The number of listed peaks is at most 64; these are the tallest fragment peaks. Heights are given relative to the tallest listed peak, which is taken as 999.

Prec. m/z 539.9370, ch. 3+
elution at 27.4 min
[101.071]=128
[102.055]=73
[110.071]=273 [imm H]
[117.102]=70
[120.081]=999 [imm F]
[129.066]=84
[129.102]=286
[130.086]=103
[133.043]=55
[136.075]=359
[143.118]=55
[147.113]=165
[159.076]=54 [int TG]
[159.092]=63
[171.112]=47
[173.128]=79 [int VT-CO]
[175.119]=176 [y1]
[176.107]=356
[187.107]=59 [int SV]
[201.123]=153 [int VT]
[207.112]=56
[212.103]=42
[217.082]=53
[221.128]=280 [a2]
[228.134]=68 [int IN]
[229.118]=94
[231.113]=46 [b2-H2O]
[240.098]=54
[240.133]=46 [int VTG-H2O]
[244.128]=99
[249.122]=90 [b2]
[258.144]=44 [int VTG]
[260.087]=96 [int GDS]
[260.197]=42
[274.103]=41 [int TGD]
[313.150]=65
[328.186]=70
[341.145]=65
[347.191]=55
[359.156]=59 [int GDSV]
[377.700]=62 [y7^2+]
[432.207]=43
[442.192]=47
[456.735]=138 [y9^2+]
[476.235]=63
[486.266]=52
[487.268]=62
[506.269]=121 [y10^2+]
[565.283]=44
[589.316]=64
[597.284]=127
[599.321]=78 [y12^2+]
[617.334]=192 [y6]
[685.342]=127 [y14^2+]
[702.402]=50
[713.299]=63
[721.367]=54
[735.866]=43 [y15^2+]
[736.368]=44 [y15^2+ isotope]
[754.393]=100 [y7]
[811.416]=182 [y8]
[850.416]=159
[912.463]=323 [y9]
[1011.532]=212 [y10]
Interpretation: FTGDSVVTGHGTINGR [very high]
Matched intensity: 55%; Cleavages seen: 9 of 15; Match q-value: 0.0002; Measured neutral mass: 1616.789 Da

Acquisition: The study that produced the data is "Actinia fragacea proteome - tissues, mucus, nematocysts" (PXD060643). The analysed material came from Actinia fragacea. Conditions of this sample: extract: SDT buffer protein extract, trypsin digest. Proteolytic enzyme: trypsin. The peptides were measured on Q Exactive HF.